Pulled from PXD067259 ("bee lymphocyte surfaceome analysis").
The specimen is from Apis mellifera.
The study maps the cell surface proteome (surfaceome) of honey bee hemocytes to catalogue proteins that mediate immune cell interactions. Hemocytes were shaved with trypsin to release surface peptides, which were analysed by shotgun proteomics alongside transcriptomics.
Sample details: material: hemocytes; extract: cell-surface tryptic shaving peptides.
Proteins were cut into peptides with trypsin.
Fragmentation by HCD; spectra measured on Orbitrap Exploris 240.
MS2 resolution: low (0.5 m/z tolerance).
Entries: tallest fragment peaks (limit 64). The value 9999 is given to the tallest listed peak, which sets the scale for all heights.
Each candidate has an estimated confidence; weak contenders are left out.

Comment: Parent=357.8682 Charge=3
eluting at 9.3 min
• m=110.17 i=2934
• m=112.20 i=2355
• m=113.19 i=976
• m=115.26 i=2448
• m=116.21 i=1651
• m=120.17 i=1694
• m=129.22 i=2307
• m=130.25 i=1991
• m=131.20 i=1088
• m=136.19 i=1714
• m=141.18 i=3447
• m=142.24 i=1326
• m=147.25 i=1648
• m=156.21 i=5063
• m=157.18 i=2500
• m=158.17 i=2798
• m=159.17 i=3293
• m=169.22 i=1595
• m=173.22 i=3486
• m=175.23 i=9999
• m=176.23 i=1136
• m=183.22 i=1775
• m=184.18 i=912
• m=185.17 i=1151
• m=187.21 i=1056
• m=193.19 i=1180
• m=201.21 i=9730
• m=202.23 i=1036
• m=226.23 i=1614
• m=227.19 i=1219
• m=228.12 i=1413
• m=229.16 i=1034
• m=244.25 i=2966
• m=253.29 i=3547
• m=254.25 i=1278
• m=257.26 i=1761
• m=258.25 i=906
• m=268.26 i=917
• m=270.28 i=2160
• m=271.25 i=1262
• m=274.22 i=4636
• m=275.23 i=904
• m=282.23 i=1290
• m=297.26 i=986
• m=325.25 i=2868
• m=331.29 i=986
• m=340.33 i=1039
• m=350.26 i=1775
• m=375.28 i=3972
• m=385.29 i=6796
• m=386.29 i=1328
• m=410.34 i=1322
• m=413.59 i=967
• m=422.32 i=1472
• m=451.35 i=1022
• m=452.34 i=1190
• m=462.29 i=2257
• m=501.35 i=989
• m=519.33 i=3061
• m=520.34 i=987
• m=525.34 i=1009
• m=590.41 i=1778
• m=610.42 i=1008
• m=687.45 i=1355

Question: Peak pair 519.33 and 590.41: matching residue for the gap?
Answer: That is a gap of 71.08, so it matches alanine (A) (residue mass 71.04).

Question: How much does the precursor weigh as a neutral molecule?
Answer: 1070.583 Da; that is (m/z − 1.00728) times 3.

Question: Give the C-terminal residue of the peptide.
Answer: R (arginine).

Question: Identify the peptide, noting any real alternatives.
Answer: DLRPAGSTVR
Assignment confidence: 0.99
Could also be: nothing close

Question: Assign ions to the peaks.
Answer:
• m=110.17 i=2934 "n/a"
• m=112.20 i=2355 "n/a"
• m=113.19 i=976 "n/a"
• m=115.26 i=2448 "n/a"
• m=116.21 i=1651 "n/a"
• m=120.17 i=1694 "n/a"
• m=129.22 i=2307 "n/a"
• m=130.25 i=1991 "n/a"
• m=131.20 i=1088 "n/a"
• m=136.19 i=1714 "n/a"
• m=141.18 i=3447 "n/a"
• m=142.24 i=1326 "n/a"
• m=147.25 i=1648 "n/a"
• m=156.21 i=5063 "n/a"
• m=157.18 i=2500 "n/a"
• m=158.17 i=2798 "y1-NH3"
• m=159.17 i=3293 "n/a"
• m=169.22 i=1595 "n/a"
• m=173.22 i=3486 "n/a"
• m=175.23 i=9999 "y1"
• m=176.23 i=1136 "n/a"
• m=183.22 i=1775 "n/a"
• m=184.18 i=912 "n/a"
• m=185.17 i=1151 "n/a"
• m=187.21 i=1056 "n/a"
• m=193.19 i=1180 "b3++"
• m=201.21 i=9730 "a2"
• m=202.23 i=1036 "n/a"
• m=226.23 i=1614 "n/a"
• m=227.19 i=1219 "n/a"
• m=228.12 i=1413 "n/a"
• m=229.16 i=1034 "n/a"
• m=244.25 i=2966 "n/a"
• m=253.29 i=3547 "n/a"
• m=254.25 i=1278 "n/a"
• m=257.26 i=1761 "n/a"
• m=258.25 i=906 "n/a"
• m=268.26 i=917 "n/a"
• m=270.28 i=2160 "n/a"
• m=271.25 i=1262 "n/a"
• m=274.22 i=4636 "y2"
• m=275.23 i=904 "n/a"
• m=282.23 i=1290 "n/a"
• m=297.26 i=986 "n/a"
• m=325.25 i=2868 "n/a"
• m=331.29 i=986 "n/a"
• m=340.33 i=1039 "n/a"
• m=350.26 i=1775 "n/a"
• m=375.28 i=3972 "y3"
• m=385.29 i=6796 "b3"
• m=386.29 i=1328 "b3 isotope"
• m=410.34 i=1322 "n/a"
• m=413.59 i=967 "n/a"
• m=422.32 i=1472 "y8++"
• m=451.35 i=1022 "n/a"
• m=452.34 i=1190 "n/a"
• m=462.29 i=2257 "y4"
• m=501.35 i=989 "n/a"
• m=519.33 i=3061 "y5"
• m=520.34 i=987 "y5 isotope"
• m=525.34 i=1009 "n/a"
• m=590.41 i=1778 "y6"
• m=610.42 i=1008 "b6"
• m=687.45 i=1355 "y7"

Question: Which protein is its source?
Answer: Mediator of RNA polymerase II transcription subunit 20 (725146, A0A7M7L8Y5), residues 394 to 403.